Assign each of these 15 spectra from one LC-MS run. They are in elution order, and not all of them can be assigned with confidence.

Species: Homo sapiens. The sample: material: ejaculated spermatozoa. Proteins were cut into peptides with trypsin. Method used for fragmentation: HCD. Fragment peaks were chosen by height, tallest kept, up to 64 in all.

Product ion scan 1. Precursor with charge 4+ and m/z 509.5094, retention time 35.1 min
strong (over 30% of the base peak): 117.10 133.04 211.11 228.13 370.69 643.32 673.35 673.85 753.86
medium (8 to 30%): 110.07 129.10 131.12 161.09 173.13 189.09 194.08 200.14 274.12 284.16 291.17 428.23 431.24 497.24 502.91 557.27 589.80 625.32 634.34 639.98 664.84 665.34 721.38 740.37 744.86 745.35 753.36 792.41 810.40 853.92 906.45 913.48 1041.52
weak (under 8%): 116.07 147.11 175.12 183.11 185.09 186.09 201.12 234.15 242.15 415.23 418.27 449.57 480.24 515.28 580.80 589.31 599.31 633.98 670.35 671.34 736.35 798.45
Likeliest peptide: VQTSLC[+57.0215]PAHQDKLQ[+0.9840]HGSK
Assignment confidence: 90%
Elemental formula: C85H139N27O29S
Monoisotopic mass: 2033.9953 Da
Bond coverage: 16 of 17
Peak assignments: 147.11 y_1 | 234.15 y_2 | 291.17 y_3 | 428.23 y_4 | 557.27 y_5 | 670.35 y_6 | 798.45 y_7 | 913.48 y_8 | 1041.52 y_9 | 589.80 y_10^2+ | 625.32 y_11^2+ | 673.85 y_12^2+ | 449.57 y_12^3+ | 753.86 y_13^2+ | 502.91 y_13^3+ | 810.40 y_14^2+ | 853.92 y_15^2+ | 228.13 b_2 | 129.10 y_1-H2O | 580.80 y_10-H2O^2+ | 664.84 y_12-H2O^2+ | 744.86 y_13-H2O^2+ | 745.35 y_13-NH3^2+ | 211.11 b_2-NH3 | 200.14 a_2 | 161.09 internal TS-CO | 173.13 internal SL-CO | 183.11 internal SL-H2O | 189.09 internal TS | 201.12 internal SL | 274.12 internal LC[+57.0215] | 110.07 immonium H | 133.04 immonium C(cam) | 665.34 y_12-H2O^2+ 13C

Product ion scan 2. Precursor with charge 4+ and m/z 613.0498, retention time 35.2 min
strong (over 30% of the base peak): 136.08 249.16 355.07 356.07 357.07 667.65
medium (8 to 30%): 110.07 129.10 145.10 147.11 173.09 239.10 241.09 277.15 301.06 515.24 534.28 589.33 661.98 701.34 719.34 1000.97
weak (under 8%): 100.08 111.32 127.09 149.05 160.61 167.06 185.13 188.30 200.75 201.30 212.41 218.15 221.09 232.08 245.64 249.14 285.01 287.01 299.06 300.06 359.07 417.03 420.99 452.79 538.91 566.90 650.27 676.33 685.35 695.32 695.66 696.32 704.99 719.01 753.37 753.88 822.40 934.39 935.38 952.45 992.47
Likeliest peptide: YLATPC[+57.0215]THHSVN[+0.9840]GGNHIKENAK
Assignment confidence: 90%
Elemental formula: C104H161N33O34S
Monoisotopic mass: 2448.1604 Da
Bond coverage: 9 of 21
Peak assignments: 147.11 y_1 | 218.15 y_2 | 589.33 y_5 | 534.28 y_10^2+ | 753.37 y_14^2+ | 952.45 y_17^2+ | 1000.97 y_18^2+ | 667.65 y_18^3+ | 701.34 y_19^3+ | 277.15 b_2 | 129.10 y_1-H2O | 676.33 y_13-NH3^2+ | 249.16 a_2 | 145.10 internal AT-CO | 173.09 internal AT | 185.13 internal LA | 110.07 immonium H | 136.08 immonium Y | 753.88 y_14^2+ 13C

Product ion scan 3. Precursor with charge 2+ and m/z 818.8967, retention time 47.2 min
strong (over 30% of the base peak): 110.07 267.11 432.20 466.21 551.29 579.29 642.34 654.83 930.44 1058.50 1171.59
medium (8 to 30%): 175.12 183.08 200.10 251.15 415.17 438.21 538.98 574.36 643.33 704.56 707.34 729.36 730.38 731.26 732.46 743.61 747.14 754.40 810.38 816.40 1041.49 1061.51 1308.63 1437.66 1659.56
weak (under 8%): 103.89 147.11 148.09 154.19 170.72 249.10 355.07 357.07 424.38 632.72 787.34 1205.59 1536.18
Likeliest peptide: AQEHLQNSSPLPC[+57.0215]R
Assignment confidence: 99%
Elemental formula: C67H109N23O23S
Monoisotopic mass: 1635.7787 Da
Bond coverage: 10 of 13
Peak assignments: 175.12 y_1 | 432.20 y_3 | 642.34 y_5 | 729.36 y_6 | 816.40 y_7 | 930.44 y_8 | 1058.50 y_9 | 1171.59 y_10 | 1308.63 y_11 | 654.83 y_11^2+ | 200.10 b_2 | 466.21 b_4 | 579.29 b_5 | 707.34 b_6 | 1205.59 b_11 | 415.17 y_3-NH3 | 183.08 b_2-NH3 | 438.21 a_4 | 551.29 a_5 | 810.38 parent-NH3^2+ | 249.10 internal EH-H2O | 251.15 internal HL | 267.11 internal EH | 110.07 immonium H

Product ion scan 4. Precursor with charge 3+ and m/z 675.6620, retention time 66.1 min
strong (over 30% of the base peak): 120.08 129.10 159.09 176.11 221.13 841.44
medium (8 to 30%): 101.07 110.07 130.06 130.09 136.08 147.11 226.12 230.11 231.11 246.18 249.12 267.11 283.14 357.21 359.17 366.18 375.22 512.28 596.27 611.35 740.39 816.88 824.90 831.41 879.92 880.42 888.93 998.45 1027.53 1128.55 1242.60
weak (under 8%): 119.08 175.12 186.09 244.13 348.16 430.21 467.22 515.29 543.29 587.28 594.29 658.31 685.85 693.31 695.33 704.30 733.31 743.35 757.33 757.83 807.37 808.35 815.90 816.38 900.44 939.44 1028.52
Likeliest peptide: FTQYDKNTWTEVHEVK
Assignment confidence: 99%
Elemental formula: C92H133N23O29
Monoisotopic mass: 2023.9640 Da
Bond coverage: 14 of 15
Peak assignments: 147.11 y_1 | 246.18 y_2 | 375.22 y_3 | 512.28 y_4 | 611.35 y_5 | 740.39 y_6 | 841.44 y_7 | 1027.53 y_8 | 1128.55 y_9 | 1242.60 y_10 | 685.85 y_11^2+ | 824.90 y_13^2+ | 888.93 y_14^2+ | 939.44 y_15^2+ | 249.12 b_2 | 998.45 b_8 | 129.10 y_1-H2O | 130.09 y_1-NH3 | 357.21 y_3-H2O | 815.90 y_13-H2O^2+ | 816.38 y_13-NH3^2+ | 879.92 y_14-H2O^2+ | 880.42 y_14-NH3^2+ | 231.11 b_2-H2O | 359.17 b_3-H2O | 816.88 b_13-H2O^2+ | 221.13 a_2 | 230.11 internal TQ | 244.13 internal DK | 267.11 internal HE | 348.16 internal EVH-H2O | 366.18 internal EVH | 467.22 internal TEVH | 101.07 immonium Q | 110.07 immonium H | 120.08 immonium F | 136.08 immonium Y | 159.09 immonium W

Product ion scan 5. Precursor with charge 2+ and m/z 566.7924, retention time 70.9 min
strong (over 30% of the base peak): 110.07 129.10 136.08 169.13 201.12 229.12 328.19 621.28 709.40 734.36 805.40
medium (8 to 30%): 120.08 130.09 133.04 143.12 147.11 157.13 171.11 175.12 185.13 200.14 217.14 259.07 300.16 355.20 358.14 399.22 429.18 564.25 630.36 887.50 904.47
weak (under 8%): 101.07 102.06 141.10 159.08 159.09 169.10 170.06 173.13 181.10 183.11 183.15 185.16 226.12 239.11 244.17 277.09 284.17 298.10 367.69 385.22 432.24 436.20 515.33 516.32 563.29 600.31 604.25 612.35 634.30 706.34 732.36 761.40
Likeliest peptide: DLVALGQTC[+57.0215]R
Assignment confidence: 99%
Elemental formula: C46H81N15O16S
Monoisotopic mass: 1131.5706 Da
Bond coverage: 6 of 9
Peak assignments: 175.12 y_1 | 436.20 y_3 | 621.28 y_5 | 734.36 y_6 | 367.69 y_6^2+ | 805.40 y_7 | 904.47 y_8 | 229.12 b_2 | 328.19 b_3 | 399.22 b_4 | 604.25 y_5-NH3 | 201.12 a_2 | 143.12 internal VA-CO | 157.13 internal AL-CO | 171.11 internal VA | 185.13 internal AL | 101.07 immonium Q | 133.04 immonium C(cam)

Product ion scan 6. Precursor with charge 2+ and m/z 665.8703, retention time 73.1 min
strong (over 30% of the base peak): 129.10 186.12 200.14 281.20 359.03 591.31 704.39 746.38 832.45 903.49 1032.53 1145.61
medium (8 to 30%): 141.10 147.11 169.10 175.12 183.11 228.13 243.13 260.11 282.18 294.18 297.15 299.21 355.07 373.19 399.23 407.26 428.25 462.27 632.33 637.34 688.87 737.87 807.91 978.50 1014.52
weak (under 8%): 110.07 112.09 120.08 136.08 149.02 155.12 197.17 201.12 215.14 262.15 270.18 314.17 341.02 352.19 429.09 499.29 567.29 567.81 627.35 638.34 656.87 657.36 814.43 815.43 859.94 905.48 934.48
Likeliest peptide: GKLEAQIESLSR
Assignment confidence: 99%
Elemental formula: C56H99N17O20
Monoisotopic mass: 1329.7252 Da
Bond coverage: 9 of 11
Peak assignments: 175.12 y_1 | 262.15 y_2 | 462.27 y_4 | 591.31 y_5 | 704.39 y_6 | 832.45 y_7 | 903.49 y_8 | 1032.53 y_9 | 1145.61 y_10 | 186.12 b_2 | 299.21 b_3 | 428.25 b_4 | 499.29 b_5 | 627.35 b_6 | 814.43 y_7-H2O | 1014.52 y_9-H2O | 169.10 b_2-NH3 | 281.20 b_3-H2O | 656.87 parent-H2O^2+ | 657.36 parent-NH3^2+ | 183.11 internal SL-H2O | 201.12 internal SL | 215.14 internal LE-CO | 243.13 internal LE | 314.17 internal LEA | 112.09 immonium R-NH3

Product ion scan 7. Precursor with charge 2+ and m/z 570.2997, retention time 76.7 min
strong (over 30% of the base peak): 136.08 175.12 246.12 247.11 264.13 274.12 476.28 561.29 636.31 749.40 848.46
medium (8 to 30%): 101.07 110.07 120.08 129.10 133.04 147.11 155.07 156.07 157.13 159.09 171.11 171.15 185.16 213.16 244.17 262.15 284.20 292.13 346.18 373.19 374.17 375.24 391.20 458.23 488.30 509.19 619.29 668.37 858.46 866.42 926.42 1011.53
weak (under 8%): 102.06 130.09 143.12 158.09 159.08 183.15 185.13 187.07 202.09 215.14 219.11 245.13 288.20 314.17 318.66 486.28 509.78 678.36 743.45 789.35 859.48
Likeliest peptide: QYVLC[+57.0215]TLSR
Assignment confidence: 99%
Elemental formula: C49H82N14O15S
Monoisotopic mass: 1138.5805 Da
Bond coverage: 8 of 8
Peak assignments: 175.12 y_1 | 262.15 y_2 | 375.24 y_3 | 476.28 y_4 | 636.31 y_5 | 318.66 y_5^2+ | 749.40 y_6 | 848.46 y_7 | 1011.53 y_8 | 292.13 b_2 | 391.20 b_3 | 158.09 y_1-NH3 | 245.13 y_2-NH3 | 619.29 y_5-NH3 | 274.12 b_2-H2O | 373.19 b_3-H2O | 374.17 b_3-NH3 | 101.07 a_1 | 264.13 a_2 | 561.29 parent-H2O^2+ | 185.16 internal VL-CO | 213.16 internal VL | 215.14 internal TL | 133.04 immonium C(cam) | 136.08 immonium Y

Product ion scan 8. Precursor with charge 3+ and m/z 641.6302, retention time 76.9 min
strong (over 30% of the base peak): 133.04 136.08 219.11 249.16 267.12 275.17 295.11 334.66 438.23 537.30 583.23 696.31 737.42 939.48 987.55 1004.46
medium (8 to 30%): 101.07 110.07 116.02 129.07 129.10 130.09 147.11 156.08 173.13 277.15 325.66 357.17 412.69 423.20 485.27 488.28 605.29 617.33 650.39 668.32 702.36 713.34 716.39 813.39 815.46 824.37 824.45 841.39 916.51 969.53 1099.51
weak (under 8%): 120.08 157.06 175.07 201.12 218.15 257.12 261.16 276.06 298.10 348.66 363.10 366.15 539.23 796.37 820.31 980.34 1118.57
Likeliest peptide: DGIHC[+57.0215]LQC[+57.0215]N[+0.9840]SSLVYGAK
Assignment confidence: 99%
Elemental formula: C80H127N23O28S2
Monoisotopic mass: 1921.8662 Da
Bond coverage: 13 of 16
Peak assignments: 147.11 y_1 | 218.15 y_2 | 275.17 y_3 | 438.23 y_4 | 537.30 y_5 | 650.39 y_6 | 737.42 y_7 | 824.45 y_8 | 939.48 y_9 | 1099.51 y_10 | 423.20 b_4 | 583.23 b_5 | 696.31 b_6 | 348.66 b_6^2+ | 824.37 b_7 | 412.69 b_7^2+ | 129.10 y_1-H2O | 130.09 y_1-NH3 | 201.12 y_2-NH3 | 668.32 a_6 | 129.07 internal GA | 157.06 internal SS-H2O | 175.07 internal SS | 276.06 internal C[+57.0215]N[+0.9840] | 298.10 internal HC[+57.0215] | 363.10 internal C[+57.0215]N[+0.9840]S | 101.07 immonium Q | 110.07 immonium H | 133.04 immonium C(cam) | 136.08 immonium Y

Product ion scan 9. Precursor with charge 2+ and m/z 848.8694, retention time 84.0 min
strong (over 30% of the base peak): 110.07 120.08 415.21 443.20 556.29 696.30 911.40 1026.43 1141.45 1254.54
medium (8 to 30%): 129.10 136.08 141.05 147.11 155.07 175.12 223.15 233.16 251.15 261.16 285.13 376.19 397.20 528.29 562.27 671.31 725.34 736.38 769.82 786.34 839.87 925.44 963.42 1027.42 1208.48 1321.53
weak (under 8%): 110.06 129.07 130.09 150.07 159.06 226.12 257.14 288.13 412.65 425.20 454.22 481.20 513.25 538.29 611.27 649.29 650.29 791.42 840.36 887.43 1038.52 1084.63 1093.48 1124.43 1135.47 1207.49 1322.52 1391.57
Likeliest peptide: GTFHLDDGEYWSNR
Assignment confidence: 99%
Elemental formula: C75H101N21O25
Monoisotopic mass: 1695.7277 Da
Bond coverage: 9 of 13
Peak assignments: 175.12 y_1 | 376.19 y_3 | 562.27 y_4 | 725.34 y_5 | 911.40 y_7 | 1026.43 y_8 | 1141.45 y_9 | 1254.54 y_10 | 696.30 y_11^2+ | 443.20 b_4 | 556.29 b_5 | 671.31 b_6 | 786.34 b_7 | 1135.47 b_10 | 1321.53 b_11 | 1124.43 y_9-NH3 | 288.13 b_3-H2O | 425.20 b_4-H2O | 415.21 a_4 | 528.29 a_5 | 839.87 parent-H2O^2+ | 840.36 parent-NH3^2+ | 223.15 internal HL-CO | 251.15 internal HL | 257.14 internal FH-CO | 285.13 internal FH | 481.20 internal HLDD | 110.07 immonium H | 120.08 immonium F | 136.08 immonium Y

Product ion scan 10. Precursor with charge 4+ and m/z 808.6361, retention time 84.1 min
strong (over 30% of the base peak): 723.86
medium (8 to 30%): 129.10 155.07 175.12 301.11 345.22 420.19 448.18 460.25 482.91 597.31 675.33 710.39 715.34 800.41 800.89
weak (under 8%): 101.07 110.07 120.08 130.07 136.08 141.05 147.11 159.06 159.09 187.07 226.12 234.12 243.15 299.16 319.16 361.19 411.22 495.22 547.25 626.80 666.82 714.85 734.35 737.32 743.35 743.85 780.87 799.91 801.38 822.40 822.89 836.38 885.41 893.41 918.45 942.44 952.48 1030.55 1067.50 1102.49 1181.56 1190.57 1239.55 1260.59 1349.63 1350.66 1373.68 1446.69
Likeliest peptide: ADNFVSTHLDKQEWNPPANDNQLHDGLR
Assignment confidence: 99%
Elemental formula: C139H207N43O47
Monoisotopic mass: 3230.5130 Da
Bond coverage: 17 of 27
Peak assignments: 175.12 y_1 | 345.22 y_3 | 460.25 y_4 | 597.31 y_5 | 299.16 y_5^2+ | 710.39 y_6 | 952.48 y_8 | 1067.50 y_9 | 1181.56 y_10 | 626.80 y_11^2+ | 1349.63 y_12 | 675.33 y_12^2+ | 1446.69 y_13 | 723.86 y_13^2+ | 482.91 y_13^3+ | 780.87 y_14^2+ | 187.07 b_2 | 301.11 b_3 | 448.18 b_4 | 547.25 b_5 | 743.35 b_13^2+ | 836.38 b_14^2+ | 893.41 b_15^2+ | 411.22 y_7-NH3^2+ | 666.82 y_12-NH3^2+ | 714.85 y_13-H2O^2+ | 715.34 y_13-NH3^2+ | 734.35 b_13-H2O^2+ | 420.19 a_4 | 361.19 internal NFV | 495.22 internal PPAND | 101.07 immonium Q | 110.07 immonium H | 120.08 immonium F | 159.09 immonium W

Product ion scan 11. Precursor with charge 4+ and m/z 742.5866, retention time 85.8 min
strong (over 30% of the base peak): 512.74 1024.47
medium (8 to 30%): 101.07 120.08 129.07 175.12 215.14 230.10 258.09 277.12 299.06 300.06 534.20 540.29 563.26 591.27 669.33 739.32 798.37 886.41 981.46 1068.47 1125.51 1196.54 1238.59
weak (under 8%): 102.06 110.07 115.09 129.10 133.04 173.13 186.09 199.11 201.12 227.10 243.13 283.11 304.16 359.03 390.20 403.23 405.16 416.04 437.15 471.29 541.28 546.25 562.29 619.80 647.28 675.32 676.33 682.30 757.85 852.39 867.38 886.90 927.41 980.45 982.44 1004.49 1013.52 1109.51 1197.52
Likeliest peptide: GAGPTC[+57.0215]SHVIESPC[+57.0215]FELTPEEEHVER
Assignment confidence: 99%
Elemental formula: C125H191N35O45S2
Monoisotopic mass: 2966.3175 Da
Bond coverage: 15 of 25
Peak assignments: 175.12 y_1 | 304.16 y_2 | 403.23 y_3 | 540.29 y_4 | 669.33 y_5 | 798.37 y_6 | 1024.47 y_8 | 512.74 y_8^2+ | 1125.51 y_9 | 563.26 y_9^2+ | 1238.59 y_10 | 619.80 y_10^2+ | 886.41 y_14^2+ | 591.27 y_14^3+ | 129.07 b_2 | 186.09 b_3 | 867.38 b_9 | 980.45 b_10 | 1109.51 b_11 | 1196.54 b_12 | 675.32 y_11-H2O^2+ | 546.25 b_11-H2O^2+ | 101.07 a_2 | 199.11 internal PT | 215.14 internal LT | 227.10 internal PE | 230.10 internal PC[+57.0215]-CO | 243.13 internal IE | 258.09 internal PC[+57.0215] | 277.12 internal FE | 390.20 internal FEL | 405.16 internal PC[+57.0215]F | 437.15 internal C[+57.0215]FE | 534.20 internal PC[+57.0215]FE | 647.28 internal PC[+57.0215]FEL | 682.30 internal PTC[+57.0215]SHV | 102.06 immonium E | 110.07 immonium H | 120.08 immonium F | 133.04 immonium C(cam)

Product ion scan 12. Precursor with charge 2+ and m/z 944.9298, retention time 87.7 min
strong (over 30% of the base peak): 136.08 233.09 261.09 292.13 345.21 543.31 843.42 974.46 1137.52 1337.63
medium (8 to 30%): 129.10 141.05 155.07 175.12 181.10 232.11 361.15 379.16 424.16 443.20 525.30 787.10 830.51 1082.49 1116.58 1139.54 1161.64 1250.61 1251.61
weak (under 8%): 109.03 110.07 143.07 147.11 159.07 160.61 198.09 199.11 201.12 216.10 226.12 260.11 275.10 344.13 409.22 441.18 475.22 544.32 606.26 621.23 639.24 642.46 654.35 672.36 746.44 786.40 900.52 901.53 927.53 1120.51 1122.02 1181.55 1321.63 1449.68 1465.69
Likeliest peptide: C[+57.0215]VYQ[+0.9840]SLYMGNEPTPTK
Assignment confidence: 60%
Lower-ranked matches: C[+57.0215]VYQSLYMGNEPTPTK picked at isotope +1, 35%
A deamidated peptide is hard to tell from a heavier isotope of the unmodified one.
Peak assignments for the leading candidate: 147.11 y_1 | 345.21 y_3 | 543.31 y_5 | 672.36 y_6 | 786.40 y_7 | 843.42 y_8 | 974.46 y_9 | 1137.52 y_10 | 1250.61 y_11 | 1337.63 y_12 | 260.11 b_2 | 639.24 b_5 | 129.10 y_1-H2O | 525.30 y_5-H2O | 654.35 y_6-H2O | 1120.51 y_10-NH3 | 1449.68 y_13-NH3 | 621.23 b_5-H2O | 232.11 a_2 | 181.10 internal PT-H2O | 199.11 internal PT | 201.12 internal SL | 136.08 immonium Y | 1251.61 y_11 13C

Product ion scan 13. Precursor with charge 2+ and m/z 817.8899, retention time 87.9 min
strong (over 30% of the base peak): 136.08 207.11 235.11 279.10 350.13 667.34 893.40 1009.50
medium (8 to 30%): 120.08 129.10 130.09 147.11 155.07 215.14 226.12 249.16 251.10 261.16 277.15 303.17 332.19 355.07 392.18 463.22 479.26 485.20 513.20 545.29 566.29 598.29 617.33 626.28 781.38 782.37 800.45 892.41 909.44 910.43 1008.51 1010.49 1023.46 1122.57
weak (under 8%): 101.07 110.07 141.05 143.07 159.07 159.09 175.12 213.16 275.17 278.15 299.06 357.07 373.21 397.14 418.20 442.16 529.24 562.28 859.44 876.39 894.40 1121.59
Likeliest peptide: AYDYLVQN[+0.9840]TSFANK
Assignment confidence: 85%
Lower-ranked matches: AYDYLVQ[+0.9840]NTSFANK, 15%
Same sequence; the site is what is uncertain.
Elemental formula: C74H107N17O25
Monoisotopic mass: 1633.7624 Da
Bond coverage: 12 of 13
Peak assignments for the leading candidate: 147.11 y_1 | 261.16 y_2 | 332.19 y_3 | 479.26 y_4 | 566.29 y_5 | 667.34 y_6 | 782.37 y_7 | 910.43 y_8 | 1009.50 y_9 | 1122.57 y_10 | 235.11 b_2 | 350.13 b_3 | 513.20 b_4 | 626.28 b_5 | 129.10 y_1-H2O | 130.09 y_1-NH3 | 892.41 y_8-H2O | 893.40 y_8-NH3 | 207.11 a_2 | 485.20 a_4 | 598.29 a_5 | 213.16 internal LV | 249.16 internal YL-CO | 251.10 internal YD-CO | 277.15 internal YL | 279.10 internal YD | 392.18 internal DYL | 442.16 internal YDY | 101.07 immonium Q | 120.08 immonium F | 136.08 immonium Y

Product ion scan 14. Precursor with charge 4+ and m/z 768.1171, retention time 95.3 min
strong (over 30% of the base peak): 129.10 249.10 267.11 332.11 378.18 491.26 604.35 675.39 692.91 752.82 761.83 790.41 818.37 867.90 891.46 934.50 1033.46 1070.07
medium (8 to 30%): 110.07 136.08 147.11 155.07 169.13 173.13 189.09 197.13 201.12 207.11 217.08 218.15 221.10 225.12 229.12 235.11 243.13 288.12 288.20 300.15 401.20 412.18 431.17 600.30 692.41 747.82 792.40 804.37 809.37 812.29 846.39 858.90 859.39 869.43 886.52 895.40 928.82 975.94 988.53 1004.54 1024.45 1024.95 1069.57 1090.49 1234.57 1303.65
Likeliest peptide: LKENN[+0.9840]HC[+57.0215]HVAC[+57.0215]SALVTDDLTDAIIC[+57.0215]AK
Assignment confidence: 55%
Lower-ranked matches: LKEN[+0.9840]NHC[+57.0215]HVAC[+57.0215]SALVTDDLTDAIIC[+57.0215]AK, 40%
Same sequence; the site is what is uncertain.
Peak assignments for the leading candidate: 147.11 y_1 | 218.15 y_2 | 378.18 y_3 | 491.26 y_4 | 604.35 y_5 | 675.39 y_6 | 790.41 y_7 | 891.46 y_8 | 1004.54 y_9 | 600.30 b_5 | 761.83 b_13^2+ | 818.37 b_14^2+ | 867.90 b_15^2+ | 975.94 b_17^2+ | 1033.46 b_18^2+ | 129.10 y_1-H2O | 201.12 y_2-NH3 | 752.82 b_13-H2O^2+ | 809.37 b_14-H2O^2+ | 858.90 b_15-H2O^2+ | 859.39 b_15-NH3^2+ | 1024.45 b_18-H2O^2+ | 1024.95 b_18-NH3^2+ | 189.09 internal TD-CO | 217.08 internal TD | 229.12 internal DL | 288.12 internal TDA | 300.15 internal DAI | 332.11 internal TDD | 401.20 internal LTDA | 431.17 internal VTDD | 110.07 immonium H

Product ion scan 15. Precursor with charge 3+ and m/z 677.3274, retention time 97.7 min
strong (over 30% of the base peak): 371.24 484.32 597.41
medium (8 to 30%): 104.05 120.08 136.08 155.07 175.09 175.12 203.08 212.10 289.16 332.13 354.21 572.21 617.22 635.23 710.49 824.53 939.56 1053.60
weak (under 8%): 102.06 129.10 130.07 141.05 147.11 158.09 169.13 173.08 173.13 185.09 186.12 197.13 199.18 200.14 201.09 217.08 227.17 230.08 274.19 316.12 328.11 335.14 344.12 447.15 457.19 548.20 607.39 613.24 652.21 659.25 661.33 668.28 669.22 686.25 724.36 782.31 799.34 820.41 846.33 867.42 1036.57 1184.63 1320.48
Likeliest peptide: MAEDTSPNMNDNILLPVR
Assignment confidence: 99%
Elemental formula: C84H140N24O30S2
Monoisotopic mass: 2028.9609 Da
Bond coverage: 15 of 17
Peak assignments: 175.12 y_1 | 274.19 y_2 | 371.24 y_3 | 186.12 y_3^2+ | 484.32 y_4 | 597.41 y_5 | 710.49 y_6 | 824.53 y_7 | 939.56 y_8 | 1053.60 y_9 | 203.08 b_2 | 332.13 b_3 | 447.15 b_4 | 548.20 b_5 | 635.23 b_6 | 846.33 b_8 | 1320.48 b_12 | 158.09 y_1-NH3 | 354.21 y_3-NH3 | 1036.57 y_9-NH3 | 617.22 b_6-H2O | 175.09 a_2 | 169.13 internal PV-CO | 185.09 internal SP | 197.13 internal PV | 199.18 internal IL-CO | 201.09 internal AE | 212.10 internal PN | 217.08 internal DT | 227.17 internal IL | 230.08 internal ND | 316.12 internal AED | 344.12 internal NDN | 572.21 internal PNMND | 686.25 internal PNMNDN | 102.06 immonium E | 104.05 immonium M